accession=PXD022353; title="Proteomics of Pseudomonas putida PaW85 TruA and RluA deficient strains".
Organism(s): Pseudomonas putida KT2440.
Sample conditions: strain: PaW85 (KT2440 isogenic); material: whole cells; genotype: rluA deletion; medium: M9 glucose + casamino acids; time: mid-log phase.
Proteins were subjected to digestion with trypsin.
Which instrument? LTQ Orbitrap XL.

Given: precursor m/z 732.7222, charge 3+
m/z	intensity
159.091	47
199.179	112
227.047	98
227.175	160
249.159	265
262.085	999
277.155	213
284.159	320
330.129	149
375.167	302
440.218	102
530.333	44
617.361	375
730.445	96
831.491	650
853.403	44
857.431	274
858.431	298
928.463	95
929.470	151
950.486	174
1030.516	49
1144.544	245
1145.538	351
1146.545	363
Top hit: LYYLADGDAGNLVTISGAGVVK
Assignment confidence: 90%
Formula: C99H158N24O32; Monoisotopic mass: 2195.1474 Da; Precursor mass error: -1.2 ppm; Bonds covered: 6 of 21; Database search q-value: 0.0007; Measured neutral mass: 2195.145 Da
Assignments:
a2: 249.159
b2: 277.155
b3: 440.218
y6: 530.333
y7: 617.361
y8: 730.445
y9: 831.491